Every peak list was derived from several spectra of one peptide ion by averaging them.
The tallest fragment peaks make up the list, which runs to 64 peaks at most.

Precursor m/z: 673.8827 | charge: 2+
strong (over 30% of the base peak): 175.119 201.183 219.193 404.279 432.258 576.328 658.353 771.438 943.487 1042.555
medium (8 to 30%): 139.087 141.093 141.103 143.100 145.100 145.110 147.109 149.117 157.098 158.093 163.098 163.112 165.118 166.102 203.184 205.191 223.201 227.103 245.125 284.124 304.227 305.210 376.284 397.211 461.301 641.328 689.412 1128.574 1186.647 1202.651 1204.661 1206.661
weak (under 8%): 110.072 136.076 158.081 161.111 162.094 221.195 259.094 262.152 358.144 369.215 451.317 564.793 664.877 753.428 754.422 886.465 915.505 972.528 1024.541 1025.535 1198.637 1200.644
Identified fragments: 175.119 (y1+ +R), 262.152 (y2+ +S), 432.258 (y4+ +GL), 658.353 (y6+ +PE), 771.438 (y7+ +L), 886.465 (y8+ +D), 943.487 (y9+ +G), 404.279 (b1+ +[+304.2054]-V), 461.301 (b2+ +G), 576.328 (b3+ +D), 689.412 (b4+ +L), 915.505 (b6+ +PE), 972.528 (b7+ +G), 158.093 (y1-NH3+), 245.125 (y2-NH3+), 641.328 (y6-NH3+), 753.428 (y7-H2O+), 754.422 (y7-NH3+), 376.284 (a1+), 664.877 (precursor-H2O++), 227.103 (int PE), 284.124 (int PEG), 397.211 (int LPEG), 305.210 (intact tag)
Peptide: [+304.2054]-VGDLPEGLSR - 0.99
Elemental formula: C51[13C]7H99N16[15N]O19
Calculated mass: 1345.7508 Da
Explained intensity: 52%
Backbone bonds with an ion: 8 of 9
Source protein: 1-deoxyxylulose-5-phosphate synthase YajO (yajO, P77735)
Location: 93-102
Organism: Escherichia coli

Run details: The biological material was derived from Escherichia coli. MS/MS fragmentation: HCD.